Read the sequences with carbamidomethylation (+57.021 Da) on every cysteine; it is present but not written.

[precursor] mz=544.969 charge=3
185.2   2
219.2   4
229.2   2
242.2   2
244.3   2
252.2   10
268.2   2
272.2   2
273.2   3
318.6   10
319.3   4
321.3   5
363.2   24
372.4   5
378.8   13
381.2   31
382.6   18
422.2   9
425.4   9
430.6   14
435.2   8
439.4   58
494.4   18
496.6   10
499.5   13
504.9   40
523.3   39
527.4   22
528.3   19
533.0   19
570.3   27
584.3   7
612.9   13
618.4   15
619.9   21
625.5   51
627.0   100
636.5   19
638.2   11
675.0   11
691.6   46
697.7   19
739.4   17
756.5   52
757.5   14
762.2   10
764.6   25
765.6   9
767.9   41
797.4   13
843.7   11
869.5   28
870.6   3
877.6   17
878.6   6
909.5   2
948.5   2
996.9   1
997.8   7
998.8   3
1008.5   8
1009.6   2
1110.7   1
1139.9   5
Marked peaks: 252.2 (y2), 378.8 (y6++), 381.2 (y3), 382.6 (b6++), 430.6 (b7-H2O++), 435.2 (y7++), 439.4 (b7++), 494.4 (y4), 499.5 (y8++), 504.9 (b8++), 523.3 (b4), 570.3 (b9++), 625.5 (y5), 627.0 (b10++), 636.5 (b5), 691.6 (b11++), 756.5 (y6), 757.5 (y6 isotope), 764.6 (b6), 765.6 (b6 isotope), 869.5 (y7), 870.6 (y7 isotope), 877.6 (b7), 878.6 (b7 isotope), 997.8 (y8), 998.8 (y8 isotope), 1008.5 (b8), 1009.6 (b8 isotope), 1110.7 (y9), 1139.9 (b9)
Proposed sequence: R[+10.0083]NEILQLMMLEPK[+8.0142] (99%)
Modifications: a heavy SILAC label on R1 and a heavy SILAC label on K13
Formula: C58[13C]12H123N13[15N]6O20S2
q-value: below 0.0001
From protein: FeS assembly ATPase SufC (sufC, A0A0H3K7Q2)
Location: 154-166
Taxon: Staphylococcus aureus
Order not fixed by the main ion series: R1-I4, P12-K13

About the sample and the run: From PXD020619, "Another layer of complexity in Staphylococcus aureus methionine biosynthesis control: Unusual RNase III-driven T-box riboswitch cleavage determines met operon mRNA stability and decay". Origin (species): Staphylococcus aureus subsp. aureus str. Newman. Conditions of this sample: strain: Newman; material: cells; medium: chemically defined medium without methionine; treatment: methionine addition after methionine deprivation; dose: 10 mM methionine. Protease: trypsin. Fragment tolerance: 0.5 m/z.